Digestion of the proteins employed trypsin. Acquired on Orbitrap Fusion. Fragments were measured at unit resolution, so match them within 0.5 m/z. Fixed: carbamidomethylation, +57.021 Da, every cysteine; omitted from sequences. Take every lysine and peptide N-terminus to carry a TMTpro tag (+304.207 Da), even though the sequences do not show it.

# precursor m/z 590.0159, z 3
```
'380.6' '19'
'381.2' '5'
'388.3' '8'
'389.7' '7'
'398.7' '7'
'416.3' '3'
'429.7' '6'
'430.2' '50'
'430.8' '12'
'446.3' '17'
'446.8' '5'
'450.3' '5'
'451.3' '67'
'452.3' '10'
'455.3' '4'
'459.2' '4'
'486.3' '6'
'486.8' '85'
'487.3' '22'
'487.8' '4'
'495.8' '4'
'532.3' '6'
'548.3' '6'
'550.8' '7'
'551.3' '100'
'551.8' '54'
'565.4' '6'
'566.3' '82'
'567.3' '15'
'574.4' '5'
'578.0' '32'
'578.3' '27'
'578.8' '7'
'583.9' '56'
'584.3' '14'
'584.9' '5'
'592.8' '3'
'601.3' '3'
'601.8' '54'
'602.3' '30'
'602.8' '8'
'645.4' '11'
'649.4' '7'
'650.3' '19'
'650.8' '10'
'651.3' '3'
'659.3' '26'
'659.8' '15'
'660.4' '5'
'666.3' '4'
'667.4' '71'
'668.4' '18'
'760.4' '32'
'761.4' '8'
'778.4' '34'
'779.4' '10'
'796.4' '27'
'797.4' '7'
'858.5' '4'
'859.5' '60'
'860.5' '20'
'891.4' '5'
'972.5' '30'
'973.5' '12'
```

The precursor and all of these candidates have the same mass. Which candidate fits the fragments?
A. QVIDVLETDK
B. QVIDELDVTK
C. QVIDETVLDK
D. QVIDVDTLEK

Best fit: A
Counting the matched b and y ions gives 11 for A, 6 for B, 8 for C and 7 for D.

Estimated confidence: 0.99
Matched peaks:
* 398.7 = y4^2
* 430.2 = b5^2
* 446.3 = y5-18^2
* 451.3 = y1
* 452.3 = y1+i
* 455.3 = y5^2
* 486.8 = b6^2
* 532.3 = b2
* 548.3 = y2-18
* 551.3 = b7^2
* 566.3 = y2
* 567.3 = y2+i
* 583.9 = precursor-18^3
* 601.8 = b8^2
* 645.4 = b3
* 649.4 = y3-18
* 650.3 = y3-17 or b9-18^2
* 659.3 = b9^2 or y9-18^2
* 667.4 = y3
* 760.4 = b4
* 761.4 = b4+i
* 796.4 = y4
* 797.4 = y4+i
* 859.5 = b5
* 860.5 = b5+i
* 972.5 = b6
* 973.5 = b6+i